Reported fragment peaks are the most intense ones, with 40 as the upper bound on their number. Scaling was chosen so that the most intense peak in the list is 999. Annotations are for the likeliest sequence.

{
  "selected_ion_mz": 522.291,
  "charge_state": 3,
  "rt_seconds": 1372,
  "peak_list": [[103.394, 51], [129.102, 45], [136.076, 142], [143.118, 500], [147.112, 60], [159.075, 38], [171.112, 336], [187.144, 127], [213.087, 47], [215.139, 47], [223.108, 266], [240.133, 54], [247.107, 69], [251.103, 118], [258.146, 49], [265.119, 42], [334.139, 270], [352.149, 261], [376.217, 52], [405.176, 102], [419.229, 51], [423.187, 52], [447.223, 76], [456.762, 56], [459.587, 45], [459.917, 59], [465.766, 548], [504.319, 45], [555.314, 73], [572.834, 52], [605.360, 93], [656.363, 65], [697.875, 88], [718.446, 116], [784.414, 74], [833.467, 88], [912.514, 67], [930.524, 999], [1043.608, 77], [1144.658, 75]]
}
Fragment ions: 129.10 is y1-H2O, 136.08 is Y immonium, 143.12 is a2, 147.11 is y1, 159.08 is int AS, 171.11 is b2, 187.14 is int TL-CO, 213.09 is int PD, 215.14 is int TL, 223.11 is int SY-CO, 240.13 is b3-H2O, 247.11 is int YT-H2O, 251.10 is int SY, 258.15 is b3, 265.12 is int YT, 334.14 is int SYT-H2O, 352.15 is int SYT, 376.22 is y3, 423.19 is int ASYT, 456.76 is y8-H2O^2+, 465.77 is y8^2+, 504.32 is y4, 555.31 is int PDLTK, 572.83 is y10^2+, 605.36 is y5, 656.36 is int PDLTKT, 697.88 is y12^2+, 718.45 is y6, 833.47 is y7, 912.51 is y8-H2O, 930.52 is y8, 1043.61 is y9, 1144.66 is y10
Top candidate: VASYTLPDLTKTQK 0.99
Modified residues: none
Formula: C70H117N17O23
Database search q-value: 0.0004
Protein match: Trimethylamine methyltransferase (CPZ25_013865, A0A4P9C9U6)
Observed mass: 1563.851 Da
Residues whose order the peaks leave open: V1-A2, T12-Q13

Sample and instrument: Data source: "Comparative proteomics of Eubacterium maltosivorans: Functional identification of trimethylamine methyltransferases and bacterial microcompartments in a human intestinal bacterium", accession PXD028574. The sample was obtained from Eubacterium maltosivorans. Conditions of this sample: material: cells; medium: basal medium with 2.5 g/L peptone and 2.5 g/L yeast extract; treatment: betaine; dose: 20 mM; time: late exponential phase. The protein sample was treated with trypsin for digestion. Fragmentation was carried out by HCD, with Orbitrap Exploris 480 as the instrument.